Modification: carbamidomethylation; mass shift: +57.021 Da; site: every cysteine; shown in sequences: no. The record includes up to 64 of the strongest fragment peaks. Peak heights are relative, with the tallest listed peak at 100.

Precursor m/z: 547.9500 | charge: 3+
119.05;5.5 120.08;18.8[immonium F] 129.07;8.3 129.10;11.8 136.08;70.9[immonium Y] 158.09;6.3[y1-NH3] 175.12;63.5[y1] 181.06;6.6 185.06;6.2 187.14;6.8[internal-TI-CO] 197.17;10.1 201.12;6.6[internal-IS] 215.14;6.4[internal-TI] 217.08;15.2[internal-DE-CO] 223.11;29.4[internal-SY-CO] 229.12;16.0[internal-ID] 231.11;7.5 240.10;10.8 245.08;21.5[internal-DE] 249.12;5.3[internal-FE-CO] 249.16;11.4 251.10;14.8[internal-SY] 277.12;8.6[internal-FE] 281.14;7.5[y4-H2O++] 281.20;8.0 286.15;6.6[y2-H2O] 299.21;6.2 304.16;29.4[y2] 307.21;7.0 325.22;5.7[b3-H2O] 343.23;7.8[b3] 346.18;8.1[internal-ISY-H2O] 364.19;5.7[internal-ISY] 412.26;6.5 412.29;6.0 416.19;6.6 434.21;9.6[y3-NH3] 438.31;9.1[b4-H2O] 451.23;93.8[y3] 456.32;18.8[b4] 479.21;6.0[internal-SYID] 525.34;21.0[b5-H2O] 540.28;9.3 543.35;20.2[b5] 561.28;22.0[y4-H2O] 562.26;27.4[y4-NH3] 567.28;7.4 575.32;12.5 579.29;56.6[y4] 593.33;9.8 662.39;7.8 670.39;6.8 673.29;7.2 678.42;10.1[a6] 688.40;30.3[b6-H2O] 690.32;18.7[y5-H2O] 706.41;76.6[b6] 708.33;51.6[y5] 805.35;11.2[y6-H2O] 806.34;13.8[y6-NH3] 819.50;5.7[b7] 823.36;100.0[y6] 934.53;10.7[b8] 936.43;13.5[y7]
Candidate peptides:
1. KTIISYIDEQFER - 0.90
Mods: none
Formula: C74H116N18O24
Theoretical neutral mass: 1640.8410 Da
Mass error: -7.8 ppm
Taxon: Homo sapiens
Neutral mass: 1640.828 Da

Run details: This one is from Homo sapiens. How were the ions fragmented? By HCD.